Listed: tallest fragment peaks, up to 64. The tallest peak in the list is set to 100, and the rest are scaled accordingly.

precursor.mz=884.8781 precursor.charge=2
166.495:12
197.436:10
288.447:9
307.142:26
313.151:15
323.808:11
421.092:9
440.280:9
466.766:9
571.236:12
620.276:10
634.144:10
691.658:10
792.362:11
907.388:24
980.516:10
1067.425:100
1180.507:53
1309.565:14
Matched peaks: 307.14: y2, 620.28: y5, 792.36: y7, 907.39: y8, 1067.43: y9, 1180.51: y10, 1309.57: y11, 313.15: b4-H2O, 571.24: b6-H2O
Plausible peptides:
1) AGTTEEIC[+57.0215]DATNAQC[+57.0215]K, probability 90%
Mods: carbamidomethylation on C8 and carbamidomethylation on C15
Theoretical neutral mass: 1767.7404 Da
Precursor error: +0.7 ppm
Bond coverage: 7 of 15
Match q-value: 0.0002
Protein match: Laminin-like protein epi-1 (epi-1, Q21313)
Taxon: Caenorhabditis elegans
Residues whose order the peaks leave open: A1-E5, A10-T11, N12-Q14, C15-K16

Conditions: Species sampled: Caenorhabditis elegans. Sample details: material: whole worm lysate, RNA bait pulldown; time: gravid adult; medium: NGM plates with E. coli HB101. Digested with trypsin. Instrument of acquisition: Q Exactive. Peaks come from MaxQuant's processed lists, in which most multiply charged fragments are given as 1+.